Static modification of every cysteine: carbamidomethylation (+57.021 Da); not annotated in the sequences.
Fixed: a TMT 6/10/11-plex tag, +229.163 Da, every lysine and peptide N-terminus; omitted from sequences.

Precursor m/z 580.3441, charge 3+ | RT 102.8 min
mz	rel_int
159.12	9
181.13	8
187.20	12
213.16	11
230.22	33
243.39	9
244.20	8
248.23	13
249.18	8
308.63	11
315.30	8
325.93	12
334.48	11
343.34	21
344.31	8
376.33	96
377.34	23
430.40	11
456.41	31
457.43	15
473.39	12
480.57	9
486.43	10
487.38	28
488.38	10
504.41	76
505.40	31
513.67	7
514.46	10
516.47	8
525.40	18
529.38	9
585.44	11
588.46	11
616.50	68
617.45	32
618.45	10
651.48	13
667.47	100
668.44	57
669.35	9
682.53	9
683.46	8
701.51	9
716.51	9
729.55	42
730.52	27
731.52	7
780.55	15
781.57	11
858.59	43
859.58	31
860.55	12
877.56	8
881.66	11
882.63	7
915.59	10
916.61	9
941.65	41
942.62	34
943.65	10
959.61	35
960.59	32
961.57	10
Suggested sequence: LLCLETIYQK 0.99
Modified residues: only the fixed ones
Chemical formula: C74[13C]8H137N15[15N]2O21S
Theoretical neutral mass: 1738.0105 Da
Precursor error: -0.0 ppm
Share of listed intensity explained: 62%
Bonds covered: 9 of 9
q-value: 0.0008
Protein match: Haloacid dehalogenase-like hydrolase domain-containing 5 (HDHD5, Q9BXW7)
Residues: 256-265
Taxon: Homo sapiens
Precursor neutral mass: 1738.010 Da
Specificity: one end was not made by the enzyme
Order taken from the database: none
Fragment assignments: y1 376.33, y2 504.41, y3 667.47, y3(2+) 334.48, y4 780.55, y5 881.66, b1 343.34, b2 456.41, b3 616.50, b4 729.55, b5 858.59, b6 959.61, b6(2+) 480.57, b9(2+) 682.53, y2-18 486.43, y2-17 487.38, a1 315.30, a3 588.46, a4 701.51, y1 isotope 377.34, y2-17 isotope 488.38, y2 isotope 505.40, b3 isotope 617.45, y3 isotope 668.44, b5 isotope 859.58, y5 isotope 882.63

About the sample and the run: This one is from Homo sapiens. Proteins were cut into peptides with trypsin. Fragmentation was carried out by HCD, with Orbitrap Fusion as the instrument. MS2 resolution: low (0.5 m/z tolerance).